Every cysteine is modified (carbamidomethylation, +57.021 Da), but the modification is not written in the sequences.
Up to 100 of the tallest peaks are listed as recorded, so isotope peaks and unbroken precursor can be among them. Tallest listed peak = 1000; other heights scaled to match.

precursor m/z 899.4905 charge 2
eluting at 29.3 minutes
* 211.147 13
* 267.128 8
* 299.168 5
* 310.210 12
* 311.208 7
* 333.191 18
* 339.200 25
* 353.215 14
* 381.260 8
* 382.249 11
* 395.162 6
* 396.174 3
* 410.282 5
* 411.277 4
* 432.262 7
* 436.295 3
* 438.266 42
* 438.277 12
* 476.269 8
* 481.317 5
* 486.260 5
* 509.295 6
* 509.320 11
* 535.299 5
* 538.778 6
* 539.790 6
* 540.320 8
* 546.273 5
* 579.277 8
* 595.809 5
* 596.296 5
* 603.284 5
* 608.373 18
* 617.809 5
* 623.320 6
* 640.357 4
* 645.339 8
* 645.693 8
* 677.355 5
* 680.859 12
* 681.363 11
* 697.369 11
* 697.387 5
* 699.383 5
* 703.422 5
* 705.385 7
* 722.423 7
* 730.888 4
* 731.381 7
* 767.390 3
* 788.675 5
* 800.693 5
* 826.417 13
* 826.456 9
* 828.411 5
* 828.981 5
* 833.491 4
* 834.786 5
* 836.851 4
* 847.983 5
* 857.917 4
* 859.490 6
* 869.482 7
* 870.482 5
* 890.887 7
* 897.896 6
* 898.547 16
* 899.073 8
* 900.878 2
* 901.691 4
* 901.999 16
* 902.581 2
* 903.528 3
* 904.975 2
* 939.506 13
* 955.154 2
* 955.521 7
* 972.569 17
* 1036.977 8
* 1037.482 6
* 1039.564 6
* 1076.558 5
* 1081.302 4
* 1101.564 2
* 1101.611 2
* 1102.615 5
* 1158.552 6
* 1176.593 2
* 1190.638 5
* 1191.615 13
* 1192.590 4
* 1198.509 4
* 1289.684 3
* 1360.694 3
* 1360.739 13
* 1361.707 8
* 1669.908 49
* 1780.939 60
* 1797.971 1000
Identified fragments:
  311.208 a4
  333.191 y3
  339.200 b4
  432.262 y4
  438.266 b5
  486.260 y5-NH3
  538.778 y10++
  595.809 y11++
  608.373 b7
  623.320 y6-NH3
  640.357 y6
  645.339 y12++
  680.859 y13++
  681.363 y13++ isotope
  697.369 y7
  705.385 b8-NH3
  722.423 b8
  826.417 y8
  826.456 y16-H2O++
  859.490 b9
  939.506 y9
  955.521 b10-NH3
  972.569 b10
  1076.558 y10
  1101.611 b11
  1289.684 y12
  1360.694 y13
  1669.908 y16
  1797.971 p
Leading candidate: GAPLVAVNHLEGHAVSAR
Conf.: 90%
Modifications: none; Chemical formula: C78H128N26O23; Theoretical neutral mass: 1796.9646 Da; Intensity explained: 73%; Bonds covered: 12 of 17; Precursor neutral mass: 1796.966 Da; Residues the ladder does not order: G1-A2, P3-L4, H13-A14, S16-R18

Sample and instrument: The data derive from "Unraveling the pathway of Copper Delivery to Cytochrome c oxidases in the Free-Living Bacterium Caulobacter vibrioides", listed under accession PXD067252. Derived from Caulobacter vibrioides NA1000. Sample conditions: strain: NA1000; material: whole cells. Protein cleavage by trypsin. The instrument in this experiment was timsTOF Pro.